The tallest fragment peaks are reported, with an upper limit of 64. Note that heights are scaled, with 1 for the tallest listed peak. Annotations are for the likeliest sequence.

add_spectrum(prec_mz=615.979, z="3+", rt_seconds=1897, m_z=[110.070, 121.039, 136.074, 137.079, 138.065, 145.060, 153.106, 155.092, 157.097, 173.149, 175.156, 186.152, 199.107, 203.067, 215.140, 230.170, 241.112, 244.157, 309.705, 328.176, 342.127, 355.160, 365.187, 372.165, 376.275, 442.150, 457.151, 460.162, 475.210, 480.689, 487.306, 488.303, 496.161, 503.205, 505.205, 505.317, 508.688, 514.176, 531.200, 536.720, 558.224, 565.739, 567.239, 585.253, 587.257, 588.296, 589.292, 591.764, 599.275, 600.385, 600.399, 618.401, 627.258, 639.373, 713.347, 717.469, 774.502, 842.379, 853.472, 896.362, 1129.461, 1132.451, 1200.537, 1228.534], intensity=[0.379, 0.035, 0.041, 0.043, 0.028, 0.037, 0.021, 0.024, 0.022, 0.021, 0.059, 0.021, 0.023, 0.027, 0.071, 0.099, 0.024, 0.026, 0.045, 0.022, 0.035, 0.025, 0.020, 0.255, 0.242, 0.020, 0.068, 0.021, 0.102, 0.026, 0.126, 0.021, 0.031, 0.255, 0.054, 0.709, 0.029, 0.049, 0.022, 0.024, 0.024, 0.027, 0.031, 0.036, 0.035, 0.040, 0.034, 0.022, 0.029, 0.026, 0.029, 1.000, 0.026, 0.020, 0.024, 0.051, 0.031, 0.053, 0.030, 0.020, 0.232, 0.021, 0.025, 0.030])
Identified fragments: y1 (376.275) | y2 (505.317) | y3 (618.401) | y3++ (309.705) | y4 (717.469) | y5 (774.502) | b3 (372.165) | b4 (503.205) | b6 (713.347) | b7 (842.379) | b9++ (536.720) | b10 (1129.461) | b11 (1228.534) | y2-H2O (487.306) | y2-H2O++ (244.157) | y3-H2O (600.385) | a4 (475.210) | a11 (1200.537) | internal-GV (157.097) | internal-PED (342.127) | internal-PEDDG (514.176) | immonium H (110.070) | immonium Y (136.074) | whole tag (230.170)
Peptide call: AYHMLPEDDGVLEK(tmt) (near certain)
Mods: a TMT 6/10/11-plex tag on K14
Chemical formula: C79[13C]4H129N18[15N]O26S
Bonds covered: 9 of 13
Precursor neutral mass: 1844.915 Da
Residues whose order the peaks leave open: A1-H3, L5-P6

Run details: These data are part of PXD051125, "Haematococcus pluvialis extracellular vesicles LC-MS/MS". Sample details: organism: Haematococcus pluvialis; material: extracellular vesicles from culture medium; treatment: high light (350 µmol/m2/s) and sodium acetate (45 mM) stress; extract: exosome protein extraction kit, tryptic peptides; method: TMT labelling, HPLC fractionation, LC-MS/MS. Proteins were subjected to digestion with trypsin.